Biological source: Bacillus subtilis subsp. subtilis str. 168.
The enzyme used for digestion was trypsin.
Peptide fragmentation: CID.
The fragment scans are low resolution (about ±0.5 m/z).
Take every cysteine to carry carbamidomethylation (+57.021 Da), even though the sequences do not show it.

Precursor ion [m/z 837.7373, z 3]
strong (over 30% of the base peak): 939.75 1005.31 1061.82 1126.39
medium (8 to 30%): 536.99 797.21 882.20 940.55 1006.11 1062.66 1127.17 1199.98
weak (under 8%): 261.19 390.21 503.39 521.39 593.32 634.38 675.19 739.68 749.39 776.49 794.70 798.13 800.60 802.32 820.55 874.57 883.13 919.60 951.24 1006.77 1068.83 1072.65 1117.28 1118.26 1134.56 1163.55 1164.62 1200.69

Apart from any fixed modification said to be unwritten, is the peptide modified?
No modification to report.

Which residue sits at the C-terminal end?
K (lysine).

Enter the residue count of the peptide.
It contains 21 residues.

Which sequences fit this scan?
IFELMDAVDEYIPTPERDTEK - 99%

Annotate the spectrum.
- b2, 261.19
- b3, 390.21
- b4, 503.39
- y9^2+, 536.99
- y10^2+, 593.32
- b5, 634.38
- y12^2+, 739.68
- b6, 749.39
- y13^2+, 797.21
- b7, 820.55
- y7, 874.57
- y15^2+, 882.20
- b8, 919.60
- y16^2+, 939.75
- y17^2+, 1005.31
- y18^2+, 1061.82
- y9, 1072.65
- y19^2+, 1126.39
- b10, 1163.55
- y20^2+, 1199.98